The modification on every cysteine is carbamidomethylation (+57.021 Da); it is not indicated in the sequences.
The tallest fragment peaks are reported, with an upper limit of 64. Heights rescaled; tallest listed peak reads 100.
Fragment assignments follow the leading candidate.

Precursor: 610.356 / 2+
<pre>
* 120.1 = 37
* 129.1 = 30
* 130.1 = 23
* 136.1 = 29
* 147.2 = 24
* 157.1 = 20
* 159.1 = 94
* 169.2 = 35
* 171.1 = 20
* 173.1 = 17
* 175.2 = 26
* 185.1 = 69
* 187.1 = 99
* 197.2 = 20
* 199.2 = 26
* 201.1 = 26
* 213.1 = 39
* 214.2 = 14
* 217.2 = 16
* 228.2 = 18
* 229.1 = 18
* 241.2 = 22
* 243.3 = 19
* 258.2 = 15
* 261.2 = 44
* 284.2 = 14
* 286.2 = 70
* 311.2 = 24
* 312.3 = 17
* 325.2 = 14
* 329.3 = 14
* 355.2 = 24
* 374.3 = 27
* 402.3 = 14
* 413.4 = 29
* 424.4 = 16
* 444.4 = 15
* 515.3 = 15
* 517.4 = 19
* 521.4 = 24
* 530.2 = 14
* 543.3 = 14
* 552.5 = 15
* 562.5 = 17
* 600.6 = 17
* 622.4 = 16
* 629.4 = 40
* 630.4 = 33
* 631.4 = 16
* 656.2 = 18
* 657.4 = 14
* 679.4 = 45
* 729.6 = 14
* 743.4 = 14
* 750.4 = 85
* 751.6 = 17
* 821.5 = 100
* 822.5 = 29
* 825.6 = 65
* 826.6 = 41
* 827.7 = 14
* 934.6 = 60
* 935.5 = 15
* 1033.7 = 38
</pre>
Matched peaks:
147.2,y1
261.2,y3
374.3,y4
521.4,y5
622.4,y6
679.4,y7
750.4,y8
821.5,y9
934.6,y10
1033.7,y11
517.4,y11^2+
187.1,b2
286.2,b3
129.1,y1-H2O
169.2,b2-H2O
159.1,a2
258.2,a3
120.1,imm F
751.6,y8 isotope
822.5,y9 isotope
935.5,y10 isotope
Assignment: SVVLAAGTFLGGK - secure
Formula: C56H94N14O16
Monoisotopic mass: 1218.6972 Da
Share of listed intensity explained: 49%
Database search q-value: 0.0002
From protein: tRNA uridine 5-carboxymethylaminomethyl modification enzyme MnmG (mnmG, P57117)
Residues: 150-162
Residues the ladder does not order: S1-V2

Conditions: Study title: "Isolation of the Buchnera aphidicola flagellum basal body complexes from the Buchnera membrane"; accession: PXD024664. Origin (species): Buchnera aphidicola str. APS (Acyrthosiphon pisum). Buchnera cells isolated from pea aphids, lysed (lysozyme, EDTA, Triton, DNase), pH 10, 5000g spins, 30,000g pellet in TET buffer; SDS-PAGE bands excised; C18 nanoLC-MS/MS on Orbitrap Fusion, HCD; SEQUEST/Proteome Discoverer. Recorded for this sample: strain: APS (symbiont of Acyrthosiphon pisum); material: Buchnera cells isolated from pea aphids; host: Acyrthosiphon pisum line LSR1, 4th instar. Protease used: trypsin. Data were collected on Orbitrap Fusion. Low-resolution MS/MS; allow 0.5 m/z on fragment masses.